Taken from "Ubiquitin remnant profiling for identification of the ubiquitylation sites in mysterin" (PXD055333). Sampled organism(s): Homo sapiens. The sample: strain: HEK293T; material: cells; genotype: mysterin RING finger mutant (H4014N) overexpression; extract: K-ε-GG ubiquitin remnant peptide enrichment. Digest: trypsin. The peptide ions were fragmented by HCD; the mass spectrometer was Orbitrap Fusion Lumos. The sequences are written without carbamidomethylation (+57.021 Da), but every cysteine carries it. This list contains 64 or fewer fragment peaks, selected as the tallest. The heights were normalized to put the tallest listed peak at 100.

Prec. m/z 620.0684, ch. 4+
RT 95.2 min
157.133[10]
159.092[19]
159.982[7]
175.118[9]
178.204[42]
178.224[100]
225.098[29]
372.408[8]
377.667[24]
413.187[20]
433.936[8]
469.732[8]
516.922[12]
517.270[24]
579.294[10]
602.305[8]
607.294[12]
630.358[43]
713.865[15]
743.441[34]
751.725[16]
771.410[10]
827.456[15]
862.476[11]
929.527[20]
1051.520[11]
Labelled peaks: 159.092 imm(W) | 175.118 y1 | 225.098 b2 | 377.667 b7++ | 413.187 b8++ | 469.732 b9++ | 516.922 b14+++ | 517.270 y5 | 630.358 y6 | 713.865 y12++ | 743.441 y7 | 751.725 y20+++ | 862.476 y15++ | 929.527 y8 | 1051.520 b10
Assignment: SHFASSHALICISHWILGIGDR, very likely, 90%
Theoretical neutral mass: 2476.2434 Da
Precursor error: +0.4 ppm
Protein match: DNA-dependent protein kinase catalytic subunit (PRKDC, P78527)
Residues: 3902-3923
Protein's organism: Homo sapiens
Precursor neutral mass: 2476.244 Da
Order not shown by the fragments: S1-H2, F3-H7, C11-H14, G18-D21